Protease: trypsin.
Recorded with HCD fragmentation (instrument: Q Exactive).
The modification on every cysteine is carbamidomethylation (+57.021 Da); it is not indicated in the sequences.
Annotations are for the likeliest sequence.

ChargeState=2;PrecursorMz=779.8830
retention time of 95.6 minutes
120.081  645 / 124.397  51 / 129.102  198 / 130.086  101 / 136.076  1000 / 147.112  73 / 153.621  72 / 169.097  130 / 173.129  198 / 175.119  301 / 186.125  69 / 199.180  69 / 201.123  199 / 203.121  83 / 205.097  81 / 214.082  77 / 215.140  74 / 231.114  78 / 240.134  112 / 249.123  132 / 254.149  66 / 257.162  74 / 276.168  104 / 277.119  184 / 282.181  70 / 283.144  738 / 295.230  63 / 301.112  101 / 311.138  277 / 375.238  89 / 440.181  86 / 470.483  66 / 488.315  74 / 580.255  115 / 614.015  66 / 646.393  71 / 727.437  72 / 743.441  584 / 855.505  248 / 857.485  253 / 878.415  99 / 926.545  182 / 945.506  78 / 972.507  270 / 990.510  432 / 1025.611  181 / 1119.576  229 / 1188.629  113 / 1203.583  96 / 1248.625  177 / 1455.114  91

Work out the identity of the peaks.
120.081: imm F
136.076: imm Y
173.129: internal-VT-CO
175.119: y1
201.123: internal-VT
215.140: internal-TI
249.123: internal-FE-CO
276.168: y2
277.119: internal-FE
283.144: a2
311.138: b2
375.238: y3
440.181: b3
488.315: y4
646.393: y6
743.441: y7
857.485: y8
972.507: y9
1119.576: y10
1248.625: y11

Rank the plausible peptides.
YFEFDNPGTIVTR
Posterior probability: 0.99
Next best: none

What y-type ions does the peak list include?
y1, y2, y3, y4, y6, y7, y8, y9, y10 and y11.

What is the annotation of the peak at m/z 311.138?
The peak at m/z 311.138 is assigned to b2, which represents the first 2 residues (YF), charge 1+.

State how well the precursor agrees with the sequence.
+3.3 ppm, based on a calculated m/z of 779.8805.